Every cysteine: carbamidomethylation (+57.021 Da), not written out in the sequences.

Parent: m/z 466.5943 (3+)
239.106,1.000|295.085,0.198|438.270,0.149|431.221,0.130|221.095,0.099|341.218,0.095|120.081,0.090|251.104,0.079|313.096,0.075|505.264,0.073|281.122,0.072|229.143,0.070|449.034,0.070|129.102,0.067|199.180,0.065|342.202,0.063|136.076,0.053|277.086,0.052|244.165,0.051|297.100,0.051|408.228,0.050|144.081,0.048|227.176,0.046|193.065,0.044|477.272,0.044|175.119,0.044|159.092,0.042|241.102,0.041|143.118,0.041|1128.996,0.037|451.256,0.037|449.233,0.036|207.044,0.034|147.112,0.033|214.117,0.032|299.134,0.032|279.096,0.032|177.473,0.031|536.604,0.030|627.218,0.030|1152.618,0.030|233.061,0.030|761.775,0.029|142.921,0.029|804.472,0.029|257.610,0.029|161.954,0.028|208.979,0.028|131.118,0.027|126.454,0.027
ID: LLDYIVNEPPPK, secure
Mods: none; Molecular formula: C66H104N14O19; Precursor error: +0.6 ppm; Intensity explained: 20%; Backbone bonds with an ion: 7 of 11; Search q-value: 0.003; Measured neutral mass: 1396.761 Da; Cleavage: one end was not made by the enzyme; Order taken from the database: I5-E8
Explained peaks: {"y_1": 147.112, "y_2": 244.165, "y_3": 341.218, "y_4": 438.270, "b_2": 227.176, "b_3": 342.202, "b_4": 505.264, "y_1-H2O": 129.102, "a_2": 199.180, "a_4": 477.272, "immonium Y": 136.076}

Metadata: Organism: Homo sapiens. The sample: strain: SMS-CTR; material: rhabdomyosarcoma cell line; genotype: HRAS Q61K mutant; extract: multiplexed kinase inhibitor bead enrichment. The peptides come from proteins digested with trypsin. Which instrument and fragmentation? Q Exactive HF and HCD.